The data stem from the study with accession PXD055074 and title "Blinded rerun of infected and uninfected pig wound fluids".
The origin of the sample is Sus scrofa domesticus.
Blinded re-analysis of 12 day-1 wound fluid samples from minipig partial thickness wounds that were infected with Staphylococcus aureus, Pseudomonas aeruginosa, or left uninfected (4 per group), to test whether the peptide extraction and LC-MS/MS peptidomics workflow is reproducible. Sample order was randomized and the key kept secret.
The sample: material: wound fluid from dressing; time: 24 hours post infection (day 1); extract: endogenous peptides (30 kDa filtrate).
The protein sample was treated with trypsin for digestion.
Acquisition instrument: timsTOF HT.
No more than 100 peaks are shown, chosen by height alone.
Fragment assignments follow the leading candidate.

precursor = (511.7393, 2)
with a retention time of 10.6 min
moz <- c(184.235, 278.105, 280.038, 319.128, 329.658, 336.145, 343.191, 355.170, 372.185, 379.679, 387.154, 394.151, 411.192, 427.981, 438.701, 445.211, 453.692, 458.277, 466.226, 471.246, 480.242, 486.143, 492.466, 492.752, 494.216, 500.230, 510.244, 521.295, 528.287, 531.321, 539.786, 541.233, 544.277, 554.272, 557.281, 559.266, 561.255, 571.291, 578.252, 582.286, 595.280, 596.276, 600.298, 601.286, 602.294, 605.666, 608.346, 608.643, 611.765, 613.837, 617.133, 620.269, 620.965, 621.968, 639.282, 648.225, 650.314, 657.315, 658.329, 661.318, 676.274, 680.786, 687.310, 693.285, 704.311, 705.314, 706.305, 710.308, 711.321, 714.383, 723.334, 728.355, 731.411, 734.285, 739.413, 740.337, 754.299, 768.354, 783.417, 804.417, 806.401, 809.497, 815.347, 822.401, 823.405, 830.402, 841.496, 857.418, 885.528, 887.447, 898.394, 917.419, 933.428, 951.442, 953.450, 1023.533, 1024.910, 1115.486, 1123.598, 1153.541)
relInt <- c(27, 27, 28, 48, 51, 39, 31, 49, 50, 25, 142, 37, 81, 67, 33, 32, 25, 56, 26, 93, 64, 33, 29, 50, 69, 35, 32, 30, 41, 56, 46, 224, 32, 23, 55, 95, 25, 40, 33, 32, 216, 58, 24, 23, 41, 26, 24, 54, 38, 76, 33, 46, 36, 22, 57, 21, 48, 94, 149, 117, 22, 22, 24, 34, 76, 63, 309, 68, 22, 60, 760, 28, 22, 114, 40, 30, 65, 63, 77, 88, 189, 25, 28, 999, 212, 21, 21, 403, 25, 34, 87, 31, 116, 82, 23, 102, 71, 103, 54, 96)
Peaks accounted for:
372.185: int(QDK)
411.192: b4-NH3
480.242: y4
578.252: y5-NH3
595.280: y5
706.305: y6-NH3
711.321: b7-NH3
723.334: y6
728.355: b7
822.401: y7
823.405: y7 isotope
857.418: b8
933.428: y8-H2O
951.442: y8
Sequence: AEVQDKGEF (confidence 0.99)
Chemical formula: C44H67N11O17; Share of listed intensity explained: 43%; Cleavages seen: 7 of 8; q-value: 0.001; Observed mass: 1021.464 Da; Termini: one end was not made by the enzyme